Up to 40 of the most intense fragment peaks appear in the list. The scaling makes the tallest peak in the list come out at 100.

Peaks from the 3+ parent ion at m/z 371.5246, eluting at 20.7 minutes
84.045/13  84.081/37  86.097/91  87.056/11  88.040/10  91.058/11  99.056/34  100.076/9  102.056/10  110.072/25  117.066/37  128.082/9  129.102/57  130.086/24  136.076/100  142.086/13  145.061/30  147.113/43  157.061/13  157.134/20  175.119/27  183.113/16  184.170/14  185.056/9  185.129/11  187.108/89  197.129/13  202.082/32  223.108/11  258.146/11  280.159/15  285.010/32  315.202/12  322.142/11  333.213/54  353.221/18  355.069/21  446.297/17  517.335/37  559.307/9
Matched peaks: {"147.113": "y1", "333.213": "y2", "446.297": "y3", "517.335": "y4", "145.061": "b2", "129.102": "y1-H2O", "130.086": "y1-NH3", "315.202": "y2-H2O", "117.066": "a2", "157.134": "int(AI-CO)", "185.129": "int(AI)", "202.082": "int(SN)", "322.142": "int(SYA)", "84.081": "immonium K-NH3", "86.097": "immonium L/I", "87.056": "immonium N", "136.076": "immonium Y"}
Call: GSSNSYAIK(+58.01)K
Conf.: moderate

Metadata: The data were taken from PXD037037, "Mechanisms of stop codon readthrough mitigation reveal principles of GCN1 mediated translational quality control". Species in the dataset: Caenorhabditis elegans and Homo sapiens. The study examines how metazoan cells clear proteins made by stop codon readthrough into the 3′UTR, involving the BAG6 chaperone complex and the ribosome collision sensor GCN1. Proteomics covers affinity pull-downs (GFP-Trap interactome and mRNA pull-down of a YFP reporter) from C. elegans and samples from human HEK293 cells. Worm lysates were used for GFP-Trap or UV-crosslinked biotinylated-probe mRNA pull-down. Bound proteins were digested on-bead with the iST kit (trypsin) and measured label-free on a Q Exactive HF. Proteolytic enzyme: trypsin. Note that the data were acquired on Q Exactive HF with HCD fragmentation.